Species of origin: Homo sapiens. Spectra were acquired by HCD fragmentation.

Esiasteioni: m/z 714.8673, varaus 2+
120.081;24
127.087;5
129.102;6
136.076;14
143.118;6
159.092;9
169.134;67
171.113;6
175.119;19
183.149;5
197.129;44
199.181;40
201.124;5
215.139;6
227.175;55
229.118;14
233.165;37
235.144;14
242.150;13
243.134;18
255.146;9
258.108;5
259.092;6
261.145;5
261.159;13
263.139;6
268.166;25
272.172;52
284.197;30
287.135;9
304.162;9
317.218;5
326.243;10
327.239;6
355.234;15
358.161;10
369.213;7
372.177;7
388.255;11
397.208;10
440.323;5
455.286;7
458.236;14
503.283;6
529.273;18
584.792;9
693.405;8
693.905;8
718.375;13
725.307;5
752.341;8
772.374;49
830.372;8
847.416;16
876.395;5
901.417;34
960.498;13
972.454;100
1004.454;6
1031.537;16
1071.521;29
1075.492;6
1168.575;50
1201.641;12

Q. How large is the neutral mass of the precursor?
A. From (m/z − 1.00728) × 2 we get 1427.720 Da.

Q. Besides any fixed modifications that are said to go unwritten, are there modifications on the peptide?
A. The answer is no.

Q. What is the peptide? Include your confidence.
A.
1. FLPVAEGWAGEPR, probability 99%

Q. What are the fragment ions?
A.
- y9, 972.454
- int. PV-28, 169.134
- y2, 272.172
- y11, 1168.575
- y7, 772.374
- int. PV, 197.129
- a2, 233.165
- y8, 901.417
- y10, 1071.521
- int. PVA, 268.166
- Imm-F, 120.081
- y1, 175.119
- y5, 529.273
- y4, 458.236
- b2, 261.159
- int. PVAE, 397.208
- y2-17, 255.146
- Imm-W, 159.092
- y11^2+, 584.792
- int. VA-28, 143.118
- int. VA, 171.113
- int. AEG, 258.108

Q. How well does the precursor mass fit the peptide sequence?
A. Using the theoretical m/z of 714.8672, one obtains an error of +0.2 ppm.

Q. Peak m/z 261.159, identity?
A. At m/z 261.159 the ion is b2, which denotes the first 2 residues (FL), charge 1+.

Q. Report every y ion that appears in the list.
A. y1, y2, y4, y5, y7, y8, y9, y10 and y11.

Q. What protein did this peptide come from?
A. Unconventional myosin-XVIIIa (MYO18A, Q92614), residues 1047 to 1059.